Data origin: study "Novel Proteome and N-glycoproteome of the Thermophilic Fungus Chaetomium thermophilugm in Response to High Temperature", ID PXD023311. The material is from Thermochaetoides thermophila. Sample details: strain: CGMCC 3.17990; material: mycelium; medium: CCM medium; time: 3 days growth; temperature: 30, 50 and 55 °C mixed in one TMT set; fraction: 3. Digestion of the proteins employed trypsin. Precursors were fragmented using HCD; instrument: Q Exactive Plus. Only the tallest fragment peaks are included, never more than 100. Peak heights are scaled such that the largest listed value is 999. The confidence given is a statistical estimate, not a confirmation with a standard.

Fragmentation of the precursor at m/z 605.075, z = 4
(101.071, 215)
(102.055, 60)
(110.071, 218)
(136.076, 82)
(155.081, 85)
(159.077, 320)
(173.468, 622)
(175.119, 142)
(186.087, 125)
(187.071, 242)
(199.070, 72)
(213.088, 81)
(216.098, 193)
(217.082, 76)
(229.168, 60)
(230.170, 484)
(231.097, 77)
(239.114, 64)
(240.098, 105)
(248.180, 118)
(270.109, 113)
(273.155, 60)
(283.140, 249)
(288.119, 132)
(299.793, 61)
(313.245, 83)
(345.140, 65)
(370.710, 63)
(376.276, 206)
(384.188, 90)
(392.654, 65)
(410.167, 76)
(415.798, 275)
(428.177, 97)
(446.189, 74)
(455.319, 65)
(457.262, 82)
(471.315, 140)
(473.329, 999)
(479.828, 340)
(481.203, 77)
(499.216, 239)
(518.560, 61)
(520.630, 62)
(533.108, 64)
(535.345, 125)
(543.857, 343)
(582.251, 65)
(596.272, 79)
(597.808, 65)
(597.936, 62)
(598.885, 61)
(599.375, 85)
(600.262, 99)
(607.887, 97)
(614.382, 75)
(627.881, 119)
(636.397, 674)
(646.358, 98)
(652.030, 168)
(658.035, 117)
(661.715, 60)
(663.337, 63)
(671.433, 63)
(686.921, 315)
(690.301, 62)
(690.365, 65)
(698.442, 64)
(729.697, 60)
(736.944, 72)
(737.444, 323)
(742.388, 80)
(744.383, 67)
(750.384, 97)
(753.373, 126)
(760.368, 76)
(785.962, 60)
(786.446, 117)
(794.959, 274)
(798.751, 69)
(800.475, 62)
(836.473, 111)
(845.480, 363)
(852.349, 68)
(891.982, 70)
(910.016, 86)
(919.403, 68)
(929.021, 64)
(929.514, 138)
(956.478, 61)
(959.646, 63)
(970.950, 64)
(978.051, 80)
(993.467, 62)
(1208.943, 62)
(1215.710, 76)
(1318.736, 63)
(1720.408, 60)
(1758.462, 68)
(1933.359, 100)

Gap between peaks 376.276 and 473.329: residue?
Gap: 97.053 | Match: proline (P) | Residue mass: 97.053

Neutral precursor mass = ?
2416.271 Da, the result of (m/z minus 1.00728) times 4.

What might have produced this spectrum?
SAGETPGQTDTTGQQQK(tmt)PK(tmt)
How sure: near certain, 99%

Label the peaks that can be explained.
101.071,imm(Q)
102.055,imm(E)
155.081,internal PG
159.077,b2
186.087,internal GQ
187.071,internal GE
199.070,internal TD-H2O
213.088,internal ET-H2O
216.098,b3
217.082,internal TD
230.170,whole tag
231.097,internal ET
270.109,internal GET-H2O
283.140,internal PGQ
288.119,internal GET
345.140,b4
376.276,y1
384.188,internal TPGQ
415.798,y3++
428.177,b5-H2O
446.189,b5
455.319,y2-H2O
471.315,y4-NH3++
473.329,y2
479.828,y4++
499.216,internal PGQTD
535.345,y5-NH3++
543.857,y5++
582.251,b7-H2O
599.375,y6-NH3++
600.262,b7
607.887,y6++
614.382,internal QQK(tmt)
627.881,y7-NH3++
636.397,y7++
658.035,y14+++
686.921,y8++
737.444,y9++
786.446,y10-NH3++
794.959,y10++
836.473,y11-H2O++
845.480,y11++
929.021,y13-H2O++
929.514,y13-NH3++

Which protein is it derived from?
Early meiotic induction protein 1 (CTHT_0007440, G0RYP7, Chaetomium thermophilum), residues 100 to 118.

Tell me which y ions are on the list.
y1, y2, y3, y4, y5, y6, y7, y8, y9, y10, y11 and y14.

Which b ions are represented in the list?
b2, b3, b4, b5 and b7.

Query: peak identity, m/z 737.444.
At m/z 737.444 the ion is y9++, which denotes the last 9 residues (TTGQQQKPK), charge 2+.